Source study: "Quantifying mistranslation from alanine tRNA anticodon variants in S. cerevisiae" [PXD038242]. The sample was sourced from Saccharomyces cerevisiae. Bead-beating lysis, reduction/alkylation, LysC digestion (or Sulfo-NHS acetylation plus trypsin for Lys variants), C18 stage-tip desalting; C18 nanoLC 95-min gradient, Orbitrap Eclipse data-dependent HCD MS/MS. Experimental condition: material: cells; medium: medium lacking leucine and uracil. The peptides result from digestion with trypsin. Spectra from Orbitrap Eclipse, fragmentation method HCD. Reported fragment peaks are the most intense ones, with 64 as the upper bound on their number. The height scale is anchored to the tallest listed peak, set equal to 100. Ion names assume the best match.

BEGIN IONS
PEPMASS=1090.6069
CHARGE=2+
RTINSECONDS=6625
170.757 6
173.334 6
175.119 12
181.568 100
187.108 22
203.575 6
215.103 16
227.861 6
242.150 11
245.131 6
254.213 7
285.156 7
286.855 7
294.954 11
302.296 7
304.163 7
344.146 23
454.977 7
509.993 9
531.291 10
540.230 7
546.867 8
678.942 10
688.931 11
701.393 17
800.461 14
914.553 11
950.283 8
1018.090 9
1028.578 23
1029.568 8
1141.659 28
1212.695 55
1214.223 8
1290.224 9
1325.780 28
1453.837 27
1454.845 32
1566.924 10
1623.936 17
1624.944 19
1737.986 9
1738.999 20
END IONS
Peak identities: 175.119 [y1 +R]; 304.163 [y2 +E]; 531.291 [y4 +NI]; 701.393 [y5 +K(+42.01)]; 800.461 [y6 +V]; 1028.578 [y8 +DL]; 1141.659 [y9 +L]; 1212.695 [y10 +A]; 1325.780 [y11 +I]; 1453.837 [y12 +Q]; 1566.924 [y13 +L]; 1623.936 [y14 +G]; 1737.986 [y15 +N]; 215.103 [b2 +DV]; 344.146 [b3 +E]; 540.230 [b5-17]; 187.108 [a2]; 242.150 [internal LQ]; 285.156 [internal K(+42.01)N]; 1454.845 [y12 13C]; 1624.944 [y14 13C]
Ranking:
- DVEVNGLQIALDLVK(+42.01)NIER (prob. 99%)
Modified residues: acetylation on K15 | Calculated monoisotopic mass: 2179.1848 Da | Cleavages seen: 15 of 18 | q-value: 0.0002